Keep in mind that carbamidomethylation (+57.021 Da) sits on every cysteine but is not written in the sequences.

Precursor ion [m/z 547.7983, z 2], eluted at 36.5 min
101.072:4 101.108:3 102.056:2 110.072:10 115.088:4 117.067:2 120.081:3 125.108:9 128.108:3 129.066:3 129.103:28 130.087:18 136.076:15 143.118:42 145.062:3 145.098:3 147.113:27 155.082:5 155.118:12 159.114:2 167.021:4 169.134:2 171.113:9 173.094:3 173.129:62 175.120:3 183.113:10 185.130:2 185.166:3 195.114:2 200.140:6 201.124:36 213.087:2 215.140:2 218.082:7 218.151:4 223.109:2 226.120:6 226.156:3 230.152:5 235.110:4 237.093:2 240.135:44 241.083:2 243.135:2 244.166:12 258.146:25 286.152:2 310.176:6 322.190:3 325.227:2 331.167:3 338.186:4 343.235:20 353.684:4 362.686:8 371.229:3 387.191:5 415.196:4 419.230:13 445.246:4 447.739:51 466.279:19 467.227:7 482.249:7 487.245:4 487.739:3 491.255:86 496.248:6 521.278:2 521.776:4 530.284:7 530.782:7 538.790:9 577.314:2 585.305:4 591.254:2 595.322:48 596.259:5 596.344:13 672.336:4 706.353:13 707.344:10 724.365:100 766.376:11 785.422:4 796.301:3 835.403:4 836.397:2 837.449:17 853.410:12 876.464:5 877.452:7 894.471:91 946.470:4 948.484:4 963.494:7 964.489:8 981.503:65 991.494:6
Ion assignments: y1 +K (147.113), y2 +Y (310.176), y3 +R (466.279), y4 +E (595.322), y5 +E (724.365), y5++ (362.686), y6 +I (837.449), y6++ (419.230), y7 +G (894.471), y7++ (447.739), y8 +S (981.503), y8++ (491.255), b2 +LS (201.124), b3 +G (258.146), b4 +I (371.229), b7 +EER (785.422), b8 +Y (948.484), y1-H2O (129.103), y1-NH3 (130.087), y4-H2O (577.314), y5-H2O (706.353), y5-NH3 (707.344), y5-H2O++ (353.684), y7-H2O (876.464), y7-NH3 (877.452), y8-H2O (963.494), y8-H2O++ (482.249), b2-H2O (183.113), b3-H2O (240.135), a2 (173.129), a3 (230.152), a4 (343.235), precursor-H2O++ (538.790), internal-SG-CO (117.067), internal-GI-CO (143.118), internal-SG (145.062), internal-GI (171.113), internal-IE-CO (215.140), internal-IE (243.135), internal-ER (286.152), internal-SGIE (387.191), internal-EER (415.196), imm. K (101.108), imm. E (102.056), imm. Y (136.076), y8-H2O isotope (964.489)
Plausible peptides:
  LSGIEERYK	very strong, 99%
PTMs: none; Molecular formula: C48H79N13O16; Precursor error: +4.8 ppm; Bonds covered: 8 of 8; Precursor neutral mass: 1093.582 Da; Residues whose order the peaks leave open: none

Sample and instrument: Species of origin: Homo sapiens. The sample: method: Q Exactive, LC-MS/MS. Enzyme used for proteolysis: trypsin. Fragmentation was done with HCD.